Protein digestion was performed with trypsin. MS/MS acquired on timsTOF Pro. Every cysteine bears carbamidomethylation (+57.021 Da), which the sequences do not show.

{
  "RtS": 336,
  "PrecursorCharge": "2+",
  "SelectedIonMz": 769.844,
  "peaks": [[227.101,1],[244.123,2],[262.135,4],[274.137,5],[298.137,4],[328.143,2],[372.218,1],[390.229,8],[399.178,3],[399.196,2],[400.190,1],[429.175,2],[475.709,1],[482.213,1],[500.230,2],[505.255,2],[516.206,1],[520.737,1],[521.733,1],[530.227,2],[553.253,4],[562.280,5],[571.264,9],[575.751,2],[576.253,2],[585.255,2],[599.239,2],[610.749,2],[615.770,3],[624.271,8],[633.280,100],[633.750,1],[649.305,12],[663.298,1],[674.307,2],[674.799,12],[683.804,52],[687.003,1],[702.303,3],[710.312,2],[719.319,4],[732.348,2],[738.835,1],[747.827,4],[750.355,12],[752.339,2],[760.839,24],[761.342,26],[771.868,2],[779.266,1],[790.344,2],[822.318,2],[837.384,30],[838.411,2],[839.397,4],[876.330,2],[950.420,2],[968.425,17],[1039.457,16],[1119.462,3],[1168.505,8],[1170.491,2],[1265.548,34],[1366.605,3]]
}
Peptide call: TATPEAMSTSGDKDK - near certain
PTMs: none
Theoretical neutral mass: 1537.6930 Da
Intensity explained: 89%
Cleavages seen: 13 of 14
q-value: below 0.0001
Precursor neutral mass: 1537.673 Da
Residues the ladder does not order: D14-K15
Assigned peaks:
- y2, 262.135
- y3, 390.229
- y4, 505.255
- y5, 562.280
- y6, 649.305
- y7, 750.355
- y8, 837.384
- y9, 968.425
- y10, 1039.457
- y11, 1168.505
- y12, 1265.548
- y12²⁺, 633.280
- y13, 1366.605
- y13²⁺, 683.804
- y14²⁺, 719.319
- b3, 274.137
- b5, 500.230
- b6, 571.264
- b7, 702.303
- y2-H2O, 244.123
- y3-H2O, 372.218
- y7-H2O, 732.348
- y9-H2O, 950.420
- y9-H2O²⁺, 475.709
- y11-H2O²⁺, 575.751
- y12-H2O²⁺, 624.271
- y13-H2O²⁺, 674.799
- y14-H2O²⁺, 710.312
- b5-H2O, 482.213
- b6-H2O, 553.253
- a7, 674.307
- precursor-H2O²⁺, 760.839
- precursor-NH3²⁺, 761.342
- int(PE), 227.101
- int(PEA), 298.137
- int(PEAM), 429.175
- int(PEAMS), 516.206
- y11-H2O²⁺ isotope, 576.253